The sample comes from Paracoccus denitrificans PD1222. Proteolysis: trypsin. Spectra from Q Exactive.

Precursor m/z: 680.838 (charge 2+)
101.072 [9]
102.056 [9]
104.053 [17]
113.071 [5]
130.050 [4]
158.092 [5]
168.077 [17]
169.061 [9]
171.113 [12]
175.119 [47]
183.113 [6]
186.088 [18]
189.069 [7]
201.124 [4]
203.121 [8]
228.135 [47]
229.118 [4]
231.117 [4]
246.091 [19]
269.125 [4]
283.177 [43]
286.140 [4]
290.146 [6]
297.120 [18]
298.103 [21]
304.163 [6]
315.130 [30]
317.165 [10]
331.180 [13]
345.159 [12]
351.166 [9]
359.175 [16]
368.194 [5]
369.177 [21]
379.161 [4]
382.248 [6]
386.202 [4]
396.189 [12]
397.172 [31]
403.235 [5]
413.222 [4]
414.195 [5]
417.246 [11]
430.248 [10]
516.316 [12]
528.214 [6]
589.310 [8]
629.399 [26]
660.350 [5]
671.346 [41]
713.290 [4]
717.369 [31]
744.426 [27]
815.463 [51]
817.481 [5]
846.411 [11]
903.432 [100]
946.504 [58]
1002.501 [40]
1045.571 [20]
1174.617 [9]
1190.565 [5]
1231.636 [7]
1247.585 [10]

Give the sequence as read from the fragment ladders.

The neutral mass is 1359.661 Da for the 2+ precursor at m/z 680.838.

The y series is read from the C-terminus and starts from water plus a proton (19.018):
y1 175.119: +156.101 = R
y2 290.146: +115.027 = D
y3 403.235: +113.089 = L/I
y4 589.310: +186.075 = W
y5 660.350: +71.040 = A
y6 717.369: +57.019 = G
y7 846.411: +129.042 = E
y8 903.432: +57.021 = G
y9 1002.501: +99.069 = V
y11 1190.565: +188.064 = maybe G + M, or S + T; order not shown
y12 1247.585: +57.020 = G
From the last y ion to the whole peptide (MH+): 113.08 = L/I

b series, read from the N-terminus, beginning at a proton (1.007):
b2 171.113: +170.106 = maybe A + V, or G + L/I; order not shown
b3 228.135: +57.022 = G
b4 359.175: +131.040 = M

Matched to LGGMVGEGAWLDR, 1359.661 Da calc. The steps do not tell L from I, so the letters chosen there are not shown by the ladders.

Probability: 0.99
Interpreted peaks: imm E (102.06), imm M (104.05), y1-NH3 (158.09), b2 (171.11), y1 (175.12), b3 (228.14), int(GGM) (246.09), int(VGE) (286.14), y2 (290.15), a4 (331.18), int(GGMV) (345.16), b4 (359.18), y3-NH3 (386.20), y3 (403.24), y4 (589.31), y5 (660.35), y6 (717.37), y7 (846.41), y8 (903.43), y9 (1002.50), y11 (1190.57), y12 (1247.59)
Further peaks fit a co-eluting peptide: QGEVMADIVLER (2+), giving b2 (186.09), y2 (304.16), b3 (315.13), b4 (414.20), y3 (417.25), y4 (516.32), y5 (629.40), y6 (744.43), y7 (815.46), y8 (946.50), y9 (1045.57), y10 (1174.62), y11 (1231.64)